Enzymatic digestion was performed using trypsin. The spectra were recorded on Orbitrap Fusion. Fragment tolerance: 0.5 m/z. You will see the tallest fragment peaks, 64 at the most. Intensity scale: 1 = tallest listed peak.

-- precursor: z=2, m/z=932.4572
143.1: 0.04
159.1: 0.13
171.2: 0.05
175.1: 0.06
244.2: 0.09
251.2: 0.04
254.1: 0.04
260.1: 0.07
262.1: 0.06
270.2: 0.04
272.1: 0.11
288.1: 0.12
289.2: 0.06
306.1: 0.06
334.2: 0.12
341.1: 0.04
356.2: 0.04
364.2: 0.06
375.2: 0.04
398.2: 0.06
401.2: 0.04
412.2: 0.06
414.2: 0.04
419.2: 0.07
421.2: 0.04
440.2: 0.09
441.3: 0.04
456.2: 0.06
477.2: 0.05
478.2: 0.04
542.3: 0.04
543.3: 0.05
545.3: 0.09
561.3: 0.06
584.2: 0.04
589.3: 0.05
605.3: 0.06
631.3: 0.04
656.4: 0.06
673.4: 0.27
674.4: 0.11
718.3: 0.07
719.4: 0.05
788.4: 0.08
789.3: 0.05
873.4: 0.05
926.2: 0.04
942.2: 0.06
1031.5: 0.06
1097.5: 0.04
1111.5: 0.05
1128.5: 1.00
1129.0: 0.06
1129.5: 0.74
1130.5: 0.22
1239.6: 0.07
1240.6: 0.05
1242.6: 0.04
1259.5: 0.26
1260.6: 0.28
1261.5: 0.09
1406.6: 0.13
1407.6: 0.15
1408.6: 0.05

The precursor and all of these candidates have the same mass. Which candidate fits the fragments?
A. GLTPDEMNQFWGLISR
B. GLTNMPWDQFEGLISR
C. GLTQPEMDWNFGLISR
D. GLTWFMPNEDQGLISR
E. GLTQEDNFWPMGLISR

GLTWFMPNEDQGLISR, choice D.

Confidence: firm, 99%
Assigned peaks:
143.1,a2
159.1,imm W
171.2,b2
175.1,y1
244.2,a3
254.1,b3-18
262.1,y2
272.1,b3
375.2,y3
440.2,b4-18
545.3,y5
605.3,b5
656.4,y6-17
673.4,y6
674.4,y6 13C
718.3,b6-18
788.4,y7
1031.5,y9
1111.5,y10-17
1128.5,y10
1242.6,y11-17
1259.5,y11
1406.6,y12